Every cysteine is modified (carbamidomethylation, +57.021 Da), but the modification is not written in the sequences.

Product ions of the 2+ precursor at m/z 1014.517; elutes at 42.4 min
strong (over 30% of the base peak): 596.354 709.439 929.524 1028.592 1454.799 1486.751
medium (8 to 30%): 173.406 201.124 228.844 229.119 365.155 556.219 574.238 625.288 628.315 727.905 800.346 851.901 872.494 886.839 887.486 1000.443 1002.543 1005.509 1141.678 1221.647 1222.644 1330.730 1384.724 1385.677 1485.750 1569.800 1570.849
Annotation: 201.124 (a2) | 229.119 (b2) | 574.238 (b5) | 596.354 (y6) | 709.439 (y7) | 727.905 (y14++) | 872.494 (y8) | 929.524 (y9) | 1000.443 (b9) | 1005.509 (p-H2O++) | 1028.592 (y10) | 1141.678 (y11) | 1454.799 (y14)
Peptide: DLQ(deam)TDPESIVGYLPGPAVR, 0.95
Modified residues: deamidation on Q3 | Monoisotopic mass: 2027.0211 Da | Explained intensity: 55%

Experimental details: The analysed material came from Ferrimicrobium acidiphilum DSM 19497. Conditions of this sample: strain: DSM 19497; material: cells. The proteins were cleaved with trypsin. MS2 spectra: HCD, acquired on Orbitrap Fusion.